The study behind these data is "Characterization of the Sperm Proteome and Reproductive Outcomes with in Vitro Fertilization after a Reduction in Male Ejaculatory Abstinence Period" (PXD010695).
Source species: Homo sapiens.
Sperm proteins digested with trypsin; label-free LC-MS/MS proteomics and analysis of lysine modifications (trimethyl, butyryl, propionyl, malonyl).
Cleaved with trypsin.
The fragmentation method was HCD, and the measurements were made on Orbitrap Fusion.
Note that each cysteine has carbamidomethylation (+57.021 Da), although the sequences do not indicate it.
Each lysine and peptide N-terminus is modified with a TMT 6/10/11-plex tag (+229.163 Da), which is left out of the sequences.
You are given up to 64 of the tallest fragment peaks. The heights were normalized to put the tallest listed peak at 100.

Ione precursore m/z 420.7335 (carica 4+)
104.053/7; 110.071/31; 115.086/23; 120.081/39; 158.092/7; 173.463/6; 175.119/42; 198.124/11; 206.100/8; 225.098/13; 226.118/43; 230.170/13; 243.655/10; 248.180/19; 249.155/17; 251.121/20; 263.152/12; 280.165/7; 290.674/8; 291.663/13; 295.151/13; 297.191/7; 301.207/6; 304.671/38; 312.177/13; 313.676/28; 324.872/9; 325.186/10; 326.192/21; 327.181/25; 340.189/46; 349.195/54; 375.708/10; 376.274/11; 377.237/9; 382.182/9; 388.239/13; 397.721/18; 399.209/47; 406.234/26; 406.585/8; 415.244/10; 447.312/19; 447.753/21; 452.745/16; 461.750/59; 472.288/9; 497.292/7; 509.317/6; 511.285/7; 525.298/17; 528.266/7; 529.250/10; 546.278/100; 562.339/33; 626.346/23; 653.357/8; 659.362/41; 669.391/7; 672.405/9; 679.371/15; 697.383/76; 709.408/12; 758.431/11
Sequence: ASHTAPQVLFSHR
Estimated probability: 0.99
Chemical formula: C72[13C]4H119N22[15N]O20
Calculated monoisotopic mass: 1678.9106 Da
Mass error: -3.4 ppm
Intensity explained: 69%
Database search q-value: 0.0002
Protein's organism: Homo sapiens
Measured neutral mass: 1678.905 Da
Order not shown by the fragments: none
Matched peaks: 110.071 is imm. H; 120.081 is imm. F; 158.092 is y1-NH3; 175.119 is y1; 198.124 is internal PQ-CO; 225.098 is internal SH; 226.118 is internal PQ; 230.170 is cleaved tag; 263.152 is b3++; 295.151 is y2-NH3; 301.207 is b1; 304.671 is b4-H2O++; 312.177 is y2; 313.676 is b4++; 325.186 is internal PQV; 340.189 is b5-H2O++; 349.195 is b5++; 382.182 is y3-NH3; 388.239 is b2; 397.721 is b6++; 399.209 is y3; 452.745 is b7-H2O++; 461.750 is b7++; 511.285 is b8++; 525.298 is b3; 528.266 is y4-H2O; 529.250 is y4-NH3; 546.278 is y4; 626.346 is b4; 659.362 is y5; 669.391 is a5; 679.371 is b5-H2O; 697.383 is b5; 758.431 is y6